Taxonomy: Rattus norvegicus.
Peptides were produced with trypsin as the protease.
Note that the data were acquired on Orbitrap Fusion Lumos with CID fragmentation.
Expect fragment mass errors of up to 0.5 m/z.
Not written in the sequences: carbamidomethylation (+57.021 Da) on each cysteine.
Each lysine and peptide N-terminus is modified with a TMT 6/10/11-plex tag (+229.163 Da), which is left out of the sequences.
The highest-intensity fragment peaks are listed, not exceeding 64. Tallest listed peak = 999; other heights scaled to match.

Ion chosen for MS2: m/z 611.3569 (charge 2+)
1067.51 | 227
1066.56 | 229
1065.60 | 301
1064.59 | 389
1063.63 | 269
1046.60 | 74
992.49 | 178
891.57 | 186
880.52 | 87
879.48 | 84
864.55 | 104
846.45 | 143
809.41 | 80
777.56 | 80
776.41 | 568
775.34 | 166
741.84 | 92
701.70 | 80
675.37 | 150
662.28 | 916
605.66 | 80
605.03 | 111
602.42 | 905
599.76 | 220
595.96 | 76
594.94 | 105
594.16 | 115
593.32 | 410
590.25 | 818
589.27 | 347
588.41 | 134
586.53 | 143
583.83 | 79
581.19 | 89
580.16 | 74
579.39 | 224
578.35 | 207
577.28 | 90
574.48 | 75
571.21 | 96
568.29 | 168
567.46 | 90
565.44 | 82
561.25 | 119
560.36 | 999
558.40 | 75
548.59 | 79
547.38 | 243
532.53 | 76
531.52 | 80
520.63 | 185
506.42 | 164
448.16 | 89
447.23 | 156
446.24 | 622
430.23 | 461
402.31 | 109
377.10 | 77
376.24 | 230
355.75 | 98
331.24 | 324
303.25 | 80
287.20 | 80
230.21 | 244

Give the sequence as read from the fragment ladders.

The precursor's neutral mass is 1220.699 Da, given m/z 611.3569 and charge 2+.

For the y series, read from the C-terminus and start from water plus a proton (19.018):
y1 376.24: +357.22 = K(+229.16)
y3 560.36: +184.12 = a gap consistent with A + L/I, or P + S
y4 675.37: +115.01 = D
y5 776.41: +101.04 = T
y6 891.57: +115.16 = D
Interval from the last y ion to the full peptide (MH+): 330.14 = T with the terminal +229.16

Here is the b series, read from the N-terminus and starting from a proton (1.007):
b1 331.24: +330.23 = T with the terminal +229.16
b2 446.24: +115.00 = D
b3 547.38: +101.14 = T
b4 662.28: +114.90 = D
b5 775.34: +113.06 = L/I
b6 846.45: +71.11 = A
What is left from the last b ion to MH+ less water: 357.25 = K(+229.16)

Match: TDTDLAK, calculated mass 1220.702 Da. Note that the steps do not separate L from I.

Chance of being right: 0.99
Identified fragments: 560.36 -> y3, 662.28 -> b4, 602.42 -> p-18^2+, 446.24 -> b2, 776.41 -> y5, 430.23 -> y2-17, 331.24 -> b1, 547.38 -> b3, 376.24 -> y1, 891.57 -> y6, 775.34 -> b5, 675.37 -> y4, 846.45 -> b6, 561.25 -> y3 13C, 777.56 -> y5 13C, 303.25 -> a1, 377.10 -> y1 13C